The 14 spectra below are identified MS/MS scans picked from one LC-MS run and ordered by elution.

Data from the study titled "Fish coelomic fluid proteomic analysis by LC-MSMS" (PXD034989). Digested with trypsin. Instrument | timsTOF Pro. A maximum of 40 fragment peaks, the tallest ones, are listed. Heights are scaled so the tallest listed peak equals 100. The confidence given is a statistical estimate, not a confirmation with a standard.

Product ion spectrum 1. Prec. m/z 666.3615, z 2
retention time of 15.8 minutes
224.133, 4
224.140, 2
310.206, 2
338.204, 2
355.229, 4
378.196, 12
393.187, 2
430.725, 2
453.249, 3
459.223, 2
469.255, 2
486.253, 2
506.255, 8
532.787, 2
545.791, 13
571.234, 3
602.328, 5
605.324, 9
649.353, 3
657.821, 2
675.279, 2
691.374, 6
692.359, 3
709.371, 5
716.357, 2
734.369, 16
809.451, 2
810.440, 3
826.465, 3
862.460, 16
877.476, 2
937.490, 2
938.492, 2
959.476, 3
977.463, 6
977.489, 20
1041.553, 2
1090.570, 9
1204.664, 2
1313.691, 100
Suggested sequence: QLLDKEVQSSGK 0.99
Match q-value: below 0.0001
Measured neutral mass: 1330.708 Da
Peak assignments: y(9) (977.489), y(8) (862.460), y(7) (734.369), y(10)^2 (545.791), y(4) (378.196), y(6) (605.324), y(10) (1090.570), y(5) (506.255), y(11)^2 (602.328), b(3) (355.229), y(9)-H2O (959.476), b(7) (826.465), y(7)-H2O (716.357), b(3)-NH3 (338.204), b(8)-NH3^2 (469.255), b(2)-H2O (224.140), b(9) (1041.553), internal-LDKE (486.253), b(8)-NH3 iso1 (938.492), b(8)-NH3 (937.490)

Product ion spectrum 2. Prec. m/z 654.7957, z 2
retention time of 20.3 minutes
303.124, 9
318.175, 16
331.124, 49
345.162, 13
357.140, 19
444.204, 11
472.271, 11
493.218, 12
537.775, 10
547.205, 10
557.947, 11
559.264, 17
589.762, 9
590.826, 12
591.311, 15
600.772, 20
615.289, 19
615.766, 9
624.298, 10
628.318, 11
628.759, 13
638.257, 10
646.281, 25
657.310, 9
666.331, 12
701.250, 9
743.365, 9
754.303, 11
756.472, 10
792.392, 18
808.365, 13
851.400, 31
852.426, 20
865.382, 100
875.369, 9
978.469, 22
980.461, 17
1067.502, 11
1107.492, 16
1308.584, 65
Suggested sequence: NSELGGC[+57.0215]SSEIR 0.90
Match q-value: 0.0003
Measured neutral mass: 1307.577 Da
Peak assignments: y(8) (865.382), precursor (1308.584), b(3) (331.124), precursor-NH3^2 (646.281), y(9) (978.469), y(10) (1107.492), y(5) (591.311), y(7) (808.365), b(4) (444.204), a(3) (303.124), b(7)-NH3 (701.250)

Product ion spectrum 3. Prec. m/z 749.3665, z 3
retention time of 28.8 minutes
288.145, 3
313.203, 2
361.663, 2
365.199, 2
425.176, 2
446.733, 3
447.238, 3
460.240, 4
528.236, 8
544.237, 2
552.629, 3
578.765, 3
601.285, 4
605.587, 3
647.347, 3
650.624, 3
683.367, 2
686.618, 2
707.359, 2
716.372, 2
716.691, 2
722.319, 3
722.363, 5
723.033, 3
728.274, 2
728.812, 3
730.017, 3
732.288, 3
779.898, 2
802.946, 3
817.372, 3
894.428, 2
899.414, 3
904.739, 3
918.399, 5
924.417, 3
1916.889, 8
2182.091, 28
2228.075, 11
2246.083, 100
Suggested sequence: RPSAYM[+15.9949]VVLGTHTEGGNEPSK 0.90
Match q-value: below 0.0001
Measured neutral mass: 2245.078 Da
Peak assignments: y(10)^2 (528.236), y(9) (918.399), y(4) (460.240), b(5)^2 (288.145), y(8) (817.372), y(11)^2 (578.765), b(6) (722.319), a(3) (313.203), b(14)^2 (779.898), b(6)^2 (361.663)

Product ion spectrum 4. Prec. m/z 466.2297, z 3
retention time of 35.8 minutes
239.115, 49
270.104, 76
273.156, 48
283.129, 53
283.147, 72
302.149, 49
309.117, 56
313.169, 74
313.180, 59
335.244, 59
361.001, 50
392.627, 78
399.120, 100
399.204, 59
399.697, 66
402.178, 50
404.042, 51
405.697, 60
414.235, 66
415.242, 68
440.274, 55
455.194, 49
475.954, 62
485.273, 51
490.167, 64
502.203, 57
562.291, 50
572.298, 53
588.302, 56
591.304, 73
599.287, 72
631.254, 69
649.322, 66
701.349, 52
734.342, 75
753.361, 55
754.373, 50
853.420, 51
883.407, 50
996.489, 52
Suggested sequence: TDGKLEGPFSMSK 0.90
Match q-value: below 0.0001
Measured neutral mass: 1395.667 Da
Peak assignments: y(5) (599.287), b(8)^2 (399.697), y(7) (753.361), b(7) (701.349), y(10)^2 (562.291)

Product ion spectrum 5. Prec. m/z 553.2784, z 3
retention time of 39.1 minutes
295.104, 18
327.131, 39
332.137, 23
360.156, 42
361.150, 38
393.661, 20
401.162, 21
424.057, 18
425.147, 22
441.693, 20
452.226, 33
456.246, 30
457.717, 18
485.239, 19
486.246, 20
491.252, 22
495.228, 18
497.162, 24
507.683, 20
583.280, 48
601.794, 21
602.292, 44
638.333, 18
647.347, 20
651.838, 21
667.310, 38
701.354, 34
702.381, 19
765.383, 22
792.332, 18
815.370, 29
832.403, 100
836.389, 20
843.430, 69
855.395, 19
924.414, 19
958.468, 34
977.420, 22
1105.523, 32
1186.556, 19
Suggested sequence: VEQVPFDASSLHSNK 0.90
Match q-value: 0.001
Measured neutral mass: 1656.813 Da
Peak assignments: y(8) (843.430), y(9) (958.468), y(10) (1105.523), b(4) (456.246), y(11)^2 (601.794), y(4) (485.239)

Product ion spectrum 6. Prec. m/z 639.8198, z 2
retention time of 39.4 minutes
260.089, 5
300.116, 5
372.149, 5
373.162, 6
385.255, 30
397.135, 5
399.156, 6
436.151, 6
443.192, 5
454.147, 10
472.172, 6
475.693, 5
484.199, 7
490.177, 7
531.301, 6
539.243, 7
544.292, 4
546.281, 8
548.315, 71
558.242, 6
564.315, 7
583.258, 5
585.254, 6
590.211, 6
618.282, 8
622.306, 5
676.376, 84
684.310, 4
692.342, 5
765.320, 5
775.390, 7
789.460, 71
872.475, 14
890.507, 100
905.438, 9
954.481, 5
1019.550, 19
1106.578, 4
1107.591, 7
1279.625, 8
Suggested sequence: GDSETIQYPIR 0.99
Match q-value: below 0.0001
Measured neutral mass: 1277.625 Da
Peak assignments: y(7) (890.507), y(5) (676.376), y(4) (548.315), y(6) (789.460), y(3) (385.255), y(8) (1019.550), b(5) (490.177), b(6)-H2O (585.254), b(3) (260.089), y(9) (1106.578)

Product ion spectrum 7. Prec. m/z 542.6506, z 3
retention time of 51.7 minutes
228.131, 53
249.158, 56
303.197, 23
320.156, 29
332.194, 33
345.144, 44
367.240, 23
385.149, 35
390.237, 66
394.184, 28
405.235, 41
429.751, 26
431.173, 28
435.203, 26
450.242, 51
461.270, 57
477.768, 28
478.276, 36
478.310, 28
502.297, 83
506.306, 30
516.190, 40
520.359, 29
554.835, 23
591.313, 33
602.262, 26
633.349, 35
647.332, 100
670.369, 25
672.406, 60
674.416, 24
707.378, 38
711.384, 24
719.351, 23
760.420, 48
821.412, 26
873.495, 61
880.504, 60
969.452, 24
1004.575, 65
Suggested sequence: DKYILLAHAVAVGAGK 0.90
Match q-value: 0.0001
Measured neutral mass: 1624.930 Da
Peak assignments: y(6) (502.297), internal-YIL (390.237), y(8) (672.406), y(10) (880.504), y(9)^2 (405.235), b(5) (633.349), y(4) (332.194), b(8)^2 (477.768)

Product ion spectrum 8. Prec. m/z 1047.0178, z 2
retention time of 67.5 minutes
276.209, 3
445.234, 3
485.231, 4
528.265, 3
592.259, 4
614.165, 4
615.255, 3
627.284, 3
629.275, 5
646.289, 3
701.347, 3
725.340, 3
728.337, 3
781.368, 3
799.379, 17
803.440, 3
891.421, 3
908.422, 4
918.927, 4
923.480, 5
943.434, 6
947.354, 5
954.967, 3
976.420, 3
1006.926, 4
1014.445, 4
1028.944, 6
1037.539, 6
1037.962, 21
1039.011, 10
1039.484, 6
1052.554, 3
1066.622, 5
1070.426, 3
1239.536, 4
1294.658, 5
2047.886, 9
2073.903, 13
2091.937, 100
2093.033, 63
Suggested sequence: IAEVDAEAGSLNSNDAYLLK 0.90
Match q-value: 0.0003
Measured neutral mass: 2092.021 Da
Peak assignments: precursor (2093.033), b(8) (799.379), b(10) (943.434), y(12) (1294.658), y(8) (923.480), b(7) (728.337), b(8)-H2O (781.368), y(18)^2 (954.967), b(5) (528.265)

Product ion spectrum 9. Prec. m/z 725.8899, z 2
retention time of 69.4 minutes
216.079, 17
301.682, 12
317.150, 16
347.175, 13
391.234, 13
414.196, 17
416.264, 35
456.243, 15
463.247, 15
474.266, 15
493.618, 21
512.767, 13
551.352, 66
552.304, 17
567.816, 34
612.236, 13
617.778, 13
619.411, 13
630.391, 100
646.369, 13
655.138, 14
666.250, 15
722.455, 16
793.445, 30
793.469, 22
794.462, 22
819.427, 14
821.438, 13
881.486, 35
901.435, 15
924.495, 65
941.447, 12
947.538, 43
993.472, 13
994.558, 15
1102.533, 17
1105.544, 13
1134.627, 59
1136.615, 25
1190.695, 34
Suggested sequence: ASASPLMYTLIQR 0.99
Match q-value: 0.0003
Measured neutral mass: 1449.765 Da
Peak assignments: y(5) (630.391), y(7) (924.495), y(9) (1134.627), y(3) (416.264), y(9)^2 (567.816), y(6) (793.445), b(5) (414.196), b(4) (317.150)

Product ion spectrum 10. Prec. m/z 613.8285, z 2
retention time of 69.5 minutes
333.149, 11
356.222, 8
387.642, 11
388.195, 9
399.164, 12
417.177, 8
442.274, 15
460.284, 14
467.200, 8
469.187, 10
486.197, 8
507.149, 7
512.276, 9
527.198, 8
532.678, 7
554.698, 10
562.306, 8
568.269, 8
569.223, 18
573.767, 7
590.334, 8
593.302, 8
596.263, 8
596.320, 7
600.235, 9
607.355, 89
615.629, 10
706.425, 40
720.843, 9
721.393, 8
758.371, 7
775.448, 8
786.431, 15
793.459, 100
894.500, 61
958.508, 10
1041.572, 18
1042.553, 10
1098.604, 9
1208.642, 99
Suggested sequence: QGFTSVFSVVR 0.99
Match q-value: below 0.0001
Measured neutral mass: 1225.642 Da
Peak assignments: y(7) (793.459), y(5) (607.355), y(8) (894.500), y(6) (706.425), y(9) (1041.572), y(4)-H2O (442.274), y(4) (460.284), b(3) (333.149), y(9)-H2O^2 (512.276), y(10) (1098.604), b(4)-NH3 (417.177), y(7)-H2O (775.448), y(5)-NH3 (590.334)

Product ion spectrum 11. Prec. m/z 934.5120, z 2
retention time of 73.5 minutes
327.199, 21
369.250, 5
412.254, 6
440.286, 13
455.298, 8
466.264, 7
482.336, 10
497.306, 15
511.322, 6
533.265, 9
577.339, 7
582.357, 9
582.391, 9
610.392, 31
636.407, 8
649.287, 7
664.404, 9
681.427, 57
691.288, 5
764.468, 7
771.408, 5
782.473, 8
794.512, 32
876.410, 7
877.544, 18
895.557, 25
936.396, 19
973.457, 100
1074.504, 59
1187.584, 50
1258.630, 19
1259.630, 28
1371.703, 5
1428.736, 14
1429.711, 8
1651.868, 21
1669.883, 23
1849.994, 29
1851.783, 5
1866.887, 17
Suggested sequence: VVQLGLALTPVEDETQR 0.99
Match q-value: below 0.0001
Measured neutral mass: 1867.009 Da
Peak assignments: y(8) (973.457), y(9) (1074.504), b(7) (681.427), y(10) (1187.584), b(8) (794.512), b(6) (610.392), y(11) iso1 (1259.630), b(9) (895.557), y(15) (1669.883), y(15)-H2O (1651.868), b(3) (327.199), y(11) (1258.630), b(9)-H2O (877.544), b(5) (497.306), y(13) (1428.736), b(4) (440.286), b(7)-NH3 (664.404), y(4) (533.265), y(7) (876.410), internal-QLGL (412.254), y(12) (1371.703), y(14)^2 (771.408)

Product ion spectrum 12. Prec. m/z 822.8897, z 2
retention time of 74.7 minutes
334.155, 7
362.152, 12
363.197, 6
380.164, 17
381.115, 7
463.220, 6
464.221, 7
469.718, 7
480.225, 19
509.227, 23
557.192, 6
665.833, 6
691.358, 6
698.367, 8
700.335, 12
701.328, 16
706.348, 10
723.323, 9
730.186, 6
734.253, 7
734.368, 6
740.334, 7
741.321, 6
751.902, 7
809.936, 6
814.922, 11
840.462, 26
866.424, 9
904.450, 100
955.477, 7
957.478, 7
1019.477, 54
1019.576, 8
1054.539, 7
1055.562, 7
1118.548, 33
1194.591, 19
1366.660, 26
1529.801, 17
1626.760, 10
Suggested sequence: MFTFVDPTSM[+15.9949]SPLR 0.90
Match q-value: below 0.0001
Measured neutral mass: 1643.765 Da
Peak assignments: y(8) (904.450), y(9) (1019.477), y(10) (1118.548), y(12) (1366.660), b(4)-H2O (509.227), b(3) (380.164), b(3)-H2O (362.152), y(6) (706.348), b(6)-H2O (723.323), y(9)-CH4SO (955.477), internal-TFVD (463.220), b(6) (741.321)

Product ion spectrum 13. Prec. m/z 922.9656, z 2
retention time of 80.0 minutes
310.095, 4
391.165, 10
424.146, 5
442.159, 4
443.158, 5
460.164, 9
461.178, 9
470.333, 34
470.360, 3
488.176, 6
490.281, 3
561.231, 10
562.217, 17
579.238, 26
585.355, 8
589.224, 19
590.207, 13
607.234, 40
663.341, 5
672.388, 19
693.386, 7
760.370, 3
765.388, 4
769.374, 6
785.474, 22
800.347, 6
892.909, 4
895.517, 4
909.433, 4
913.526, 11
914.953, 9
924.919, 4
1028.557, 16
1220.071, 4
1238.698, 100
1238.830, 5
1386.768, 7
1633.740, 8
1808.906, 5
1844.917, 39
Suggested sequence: ESENFPIDQISDPLIK 0.99
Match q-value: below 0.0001
Measured neutral mass: 1843.917 Da
Peak assignments: y(11) (1238.698), b(5) (607.234), precursor (1844.917), y(4) (470.333), a(5) (579.238), y(7) (785.474), b(5)-H2O (589.224), y(6) (672.388), y(9) (1028.557), b(5)-NH3 (590.207), y(8) (913.526), b(4) (460.164), y(5) (585.355), y(12)^2 (693.386), b(7)-NH3 (800.347), y(8)-H2O (895.517), b(4)-H2O (442.159)

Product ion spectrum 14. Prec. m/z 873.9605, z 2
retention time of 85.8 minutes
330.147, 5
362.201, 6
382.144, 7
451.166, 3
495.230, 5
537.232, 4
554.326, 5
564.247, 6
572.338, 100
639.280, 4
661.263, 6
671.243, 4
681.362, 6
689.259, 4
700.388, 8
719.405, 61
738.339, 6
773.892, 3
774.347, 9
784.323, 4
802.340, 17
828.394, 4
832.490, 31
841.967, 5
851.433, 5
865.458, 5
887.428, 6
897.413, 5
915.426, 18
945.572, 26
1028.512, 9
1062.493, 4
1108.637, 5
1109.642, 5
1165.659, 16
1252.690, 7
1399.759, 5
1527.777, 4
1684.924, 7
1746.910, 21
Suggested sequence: ISM[+15.9949]FSGYLLFPINTK 0.99
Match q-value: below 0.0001
Measured neutral mass: 1745.906 Da
Peak assignments: y(5) (572.338), y(6) (719.405), y(7) (832.490), y(8) (945.572), precursor (1746.910), b(8) (915.426), b(7) (802.340), y(10) (1165.659), a(7) (774.347), b(9) (1028.512), y(12)^2 (700.388), internal-SM[+15.9949]F (382.144), y(11) (1252.690), y(3) (362.201), a(8) (887.428), b(5)-H2O (564.247), b(7)-CH4SO (738.339), b(8)-H2O (897.413), b(8)-CH4SO (851.433), b(4) (495.230), y(5)-H2O (554.326), y(12) (1399.759), b(3)-H2O (330.147), y(9) iso1 (1109.642), y(9) (1108.637), b(6) (639.280), y(13)^2 (773.892)